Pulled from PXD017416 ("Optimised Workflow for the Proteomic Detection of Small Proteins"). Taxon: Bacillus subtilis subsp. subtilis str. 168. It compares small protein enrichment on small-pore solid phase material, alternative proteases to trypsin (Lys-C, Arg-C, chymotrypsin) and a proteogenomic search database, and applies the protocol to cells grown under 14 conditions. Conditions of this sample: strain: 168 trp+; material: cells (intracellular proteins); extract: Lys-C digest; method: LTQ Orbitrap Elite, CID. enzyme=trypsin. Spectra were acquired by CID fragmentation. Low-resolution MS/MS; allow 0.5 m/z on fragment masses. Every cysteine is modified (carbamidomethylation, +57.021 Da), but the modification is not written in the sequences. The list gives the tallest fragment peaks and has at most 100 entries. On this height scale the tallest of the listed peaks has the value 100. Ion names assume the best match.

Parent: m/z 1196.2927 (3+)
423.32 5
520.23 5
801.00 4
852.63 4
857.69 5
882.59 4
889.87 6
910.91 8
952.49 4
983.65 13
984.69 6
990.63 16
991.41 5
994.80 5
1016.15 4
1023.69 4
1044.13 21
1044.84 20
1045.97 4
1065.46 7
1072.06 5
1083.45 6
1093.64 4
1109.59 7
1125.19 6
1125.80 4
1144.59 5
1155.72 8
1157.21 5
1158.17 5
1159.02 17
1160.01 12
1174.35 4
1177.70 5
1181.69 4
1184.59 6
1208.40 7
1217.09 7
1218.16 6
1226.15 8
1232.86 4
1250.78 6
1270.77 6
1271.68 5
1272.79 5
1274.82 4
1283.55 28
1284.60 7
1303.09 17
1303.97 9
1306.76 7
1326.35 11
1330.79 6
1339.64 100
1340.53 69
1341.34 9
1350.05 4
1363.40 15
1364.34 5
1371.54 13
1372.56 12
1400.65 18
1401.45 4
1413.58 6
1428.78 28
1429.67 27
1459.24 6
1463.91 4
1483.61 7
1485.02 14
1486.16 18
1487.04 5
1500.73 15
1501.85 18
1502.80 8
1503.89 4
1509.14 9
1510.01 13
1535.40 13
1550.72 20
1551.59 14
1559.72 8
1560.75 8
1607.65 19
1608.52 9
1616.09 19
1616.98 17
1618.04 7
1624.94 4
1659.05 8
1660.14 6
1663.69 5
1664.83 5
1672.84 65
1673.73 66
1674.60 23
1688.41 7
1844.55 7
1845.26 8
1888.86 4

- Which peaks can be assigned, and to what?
  y9+ 1023.69 | y19++ 1044.13 | y20++ +V 1093.64 | y21++ +M 1159.02 | y24++ +GDD 1303.09 | y28++ 1485.02 | y28+++ 990.63 | b5+ 520.23 | b12+ 1155.72 | b13+ +D 1270.77 | b15+ +MV 1500.73 | b26++ 1339.64 | b29++ +PLE 1509.14 | b31++ +TL 1616.09 | b32++ +I 1672.84 | b19++ or b10+ 983.65 | y25++ or y13+ 1371.54 | b30-NH3++ or b30-H2O++ 1550.72 | y30++ or b31-NH3++ 1607.65 | b13+ isotope 1271.68

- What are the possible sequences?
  {"DVTGFVLGGHGDDMVPLVRYSYAGGIPLETLIPK": "99%"}

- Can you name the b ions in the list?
  b5, b12, b13, b15, b26, b29, b31 and b32.